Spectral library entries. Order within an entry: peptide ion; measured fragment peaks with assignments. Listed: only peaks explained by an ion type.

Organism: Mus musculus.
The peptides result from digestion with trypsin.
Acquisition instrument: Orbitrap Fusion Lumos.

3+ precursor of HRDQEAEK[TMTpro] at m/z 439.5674
#1 110.071, 89 = Imm-H
#2 112.087, 4 = Imm-R-17
#3 147.587, 3 = b2^2
#4 173.091, 5 = int EA-28
#5 201.087, 4 = int EA
#6 205.100, 20 = b3^2
#7 260.616, 6 = b4-17^2
#8 269.129, 43 = b4^2
#9 277.140, 14 = b2-17
#10 294.166, 13 = b2
#11 305.214, 32 = intact tag
#12 325.137, 14 = b5-17^2
#13 360.656, 6 = b6-17^2
#14 392.166, 6 = b3-17
#15 409.193, 42 = b3
#16 451.319, 69 = y1
#17 509.257, 14 = a4
#18 520.225, 12 = b4-17
#19 529.236, 4 = int RDQE
#20 537.251, 24 = b4
#21 562.351, 11 = y2-18
#22 580.361, 33 = y2
#23 638.298, 100 = a5
#24 649.268, 6 = b5-17
#25 651.398, 9 = y3
#26 666.293, 94 = b5
#27 709.336, 15 = a6
#28 737.330, 31 = b6
#29 838.379, 9 = a7
#30 866.374, 6 = b7
Probability: 0.99

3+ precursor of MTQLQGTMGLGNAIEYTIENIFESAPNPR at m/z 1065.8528
#1 120.080, 10 = Imm-F
#2 136.075, 16 = Imm-Y
#3 158.092, 6 = y1-17
#4 172.071, 4 = int GN
#5 175.119, 20 = y1
#6 187.144, 9 = int TI-28
#7 197.128, 7 = int TI-18
#8 200.139, 5 = int NI-28
#9 212.103, 14 = int PN
#10 215.085, 8 = b2-18
#11 215.139, 7 = int TI
#12 228.134, 4 = int NI
#13 230.113, 8 = int TQ
#14 233.095, 4 = b2
#15 242.149, 7 = int QL
#16 243.108, 7 = int GNA
#17 243.134, 10 = int IE
#18 244.092, 7 = int EN
#19 247.107, 7 = int YT-18
#20 255.145, 37 = y2-17
#21 265.118, 7 = int YT
#22 272.171, 33 = y2
#23 339.166, 6 = int IEN-18
#24 343.143, 25 = b3-18
#25 357.176, 8 = int IEN
#26 361.154, 25 = b3
#27 369.188, 10 = y3-17
#28 466.240, 18 = y4-17
#29 474.238, 13 = b4
#30 483.267, 69 = y4
#31 554.304, 29 = y5
#32 602.296, 7 = b5
#33 641.336, 55 = y6
#34 742.349, 5 = b7-18
#35 752.367, 6 = y7-18
#36 770.379, 35 = y7
#37 873.393, 5 = b8-18
#38 917.446, 100 = y8
#39 948.428, 7 = b9
#40 1030.530, 20 = y9
#41 1043.497, 5 = b10-18
#42 1127.548, 7 = y10-17
#43 1144.572, 45 = y10
#44 1255.596, 15 = y11-18
#45 1273.615, 52 = y11
#46 1285.592, 9 = b13-18
#47 1303.611, 20 = b13
#48 1369.673, 4 = y12-17
#49 1386.698, 25 = y12
#50 1487.744, 20 = y13
#51 1632.791, 5 = y14-18
#52 1650.807, 11 = y14
#53 1762.833, 5 = y15-17
#54 1779.848, 10 = y15
Probability: 0.99

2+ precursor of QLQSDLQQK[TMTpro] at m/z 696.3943
#1 188.103, 2 = int QS-28
#2 198.087, 9 = int QS-18
#3 203.066, 3 = int SD
#4 214.155, 53 = a2
#5 216.098, 8 = int QS
#6 224.139, 33 = b2-18
#7 225.123, 27 = b2-17
#8 242.149, 37 = b2
#9 305.214, 29 = intact tag
#10 313.114, 20 = int QSD-18
#11 316.150, 5 = int SDL
#12 331.124, 16 = int QSD
#13 352.197, 16 = b3-18
#14 353.181, 65 = b3-17
#15 370.208, 16 = b3
#16 439.230, 5 = b4-18
#17 440.214, 4 = b4-17
#18 444.208, 9 = int LQSD
#19 451.319, 100 = y1
#20 554.256, 23 = b5-18
#21 555.240, 8 = b5-17
#22 561.367, 10 = y2-18
#23 562.351, 28 = y2-17
#24 572.266, 4 = b5
#25 579.377, 56 = y2
#26 667.338, 4 = b6-18
#27 689.425, 10 = y3-18
#28 690.409, 32 = y3-17
#29 707.435, 25 = y3
#30 795.398, 5 = b7-18
#31 803.492, 3 = y4-17
#32 820.518, 17 = y4
#33 918.519, 4 = y5-17
#34 923.452, 3 = b8-18
#35 935.545, 11 = y5
#36 1022.576, 18 = y6
#37 1150.635, 7 = y7
Probability: 0.99

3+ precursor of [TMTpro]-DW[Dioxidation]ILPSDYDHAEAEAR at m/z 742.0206
#1 110.071, 31 = Imm-H
#2 136.075, 15 = Imm-Y
#3 157.097, 5 = int PS-28
#4 158.092, 7 = y1-17
#5 175.119, 26 = y1
#6 181.108, 3 = int HA-28
#7 185.092, 5 = int PS
#8 201.087, 4 = int AE
#9 209.103, 7 = int HA
#10 225.098, 4 = int DH-28
#11 229.129, 7 = y2-17
#12 246.156, 38 = y2
#13 253.093, 7 = int DH
#14 272.124, 4 = int AEA
#15 282.108, 7 = int PSD-18
#16 300.118, 14 = int PSD
#17 305.214, 19 = intact tag
#18 320.135, 3 = int HAE-18
#19 324.129, 3 = int DHA
#20 338.145, 3 = int HAE
#21 375.198, 3 = y3
#22 392.190, 9 = y7^2
#23 392.246, 14 = a1
#24 416.156, 4 = int YDH
#25 420.241, 16 = b1
#26 446.235, 20 = y4
#27 449.703, 3 = y8^2
#28 575.278, 20 = y5
#29 578.208, 10 = int PSDYD
#30 588.749, 4 = y10^2
#31 610.315, 22 = a2
#32 632.262, 3 = y11^2
#33 638.310, 100 = b2
#34 646.315, 47 = y6
#35 680.791, 5 = y12^2
#36 715.267, 3 = int PSDYDH
#37 723.399, 42 = a3
#38 751.393, 60 = b3
#39 766.347, 5 = y7-17
#40 783.373, 80 = y7
#41 836.483, 9 = a4
#42 864.477, 36 = b4
#43 898.400, 16 = y8
#44 1061.463, 28 = y9
#45 1163.590, 5 = b7
#46 1176.487, 10 = y10
#47 1245.506, 3 = y11-18
#48 1263.520, 15 = y11
#49 1342.563, 9 = y12-18
#50 1360.573, 55 = y12
#51 1441.676, 6 = b9
#52 1473.656, 4 = y13
Probability: 0.90